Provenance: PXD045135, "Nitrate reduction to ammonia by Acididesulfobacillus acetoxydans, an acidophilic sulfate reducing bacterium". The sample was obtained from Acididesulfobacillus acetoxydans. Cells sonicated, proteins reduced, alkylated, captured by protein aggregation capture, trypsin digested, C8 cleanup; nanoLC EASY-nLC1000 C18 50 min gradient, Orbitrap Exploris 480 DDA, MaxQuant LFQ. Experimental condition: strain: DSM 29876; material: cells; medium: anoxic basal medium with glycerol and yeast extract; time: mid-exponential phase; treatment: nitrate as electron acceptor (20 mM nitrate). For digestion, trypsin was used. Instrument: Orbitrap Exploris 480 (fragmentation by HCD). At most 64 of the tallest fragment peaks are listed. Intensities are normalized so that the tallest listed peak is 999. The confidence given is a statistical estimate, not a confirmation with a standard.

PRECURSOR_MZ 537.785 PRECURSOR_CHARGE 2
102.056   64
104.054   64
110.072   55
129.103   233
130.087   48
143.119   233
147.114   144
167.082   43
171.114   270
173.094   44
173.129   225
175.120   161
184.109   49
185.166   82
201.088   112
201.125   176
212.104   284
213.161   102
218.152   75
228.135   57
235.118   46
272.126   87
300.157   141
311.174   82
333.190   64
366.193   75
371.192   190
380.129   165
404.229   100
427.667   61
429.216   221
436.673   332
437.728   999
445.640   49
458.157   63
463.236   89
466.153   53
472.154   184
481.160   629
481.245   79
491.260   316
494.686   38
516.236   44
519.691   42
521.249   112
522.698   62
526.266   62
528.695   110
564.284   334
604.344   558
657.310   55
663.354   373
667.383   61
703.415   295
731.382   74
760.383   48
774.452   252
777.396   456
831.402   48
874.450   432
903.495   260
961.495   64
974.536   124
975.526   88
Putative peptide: LSPNVTNMAK
Chance of being right: 0.99
Mods: none; Formula: C45H79N13O15S; Monoisotopic mass: 1073.5539 Da; Matched intensity: 39%; Bonds covered: 8 of 9; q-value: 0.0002; Source protein: Dihydroorotate dehydrogenase B (NAD(+)), catalytic subunit (DEACI_1593, A0A8S0X4N5); Residues: 167-176; Species: Acididesulfobacillus acetoxydans; Order not shown by the fragments: N7-M8
Peak annotations:
437.73 → y8^2
777.40 → y7
874.45 → y8
663.35 → y6
564.28 → y5
129.10 → y1-H2O
173.13 → a2
429.22 → y8-NH3^2
201.13 → b2
147.11 → y1
463.24 → y4
311.17 → internal-PNV
481.25 → y9^2
218.15 → y2
104.05 → immonium M
526.27 → internal-PNVTN
657.31 → internal-PNVTNM
130.09 → y1-NH3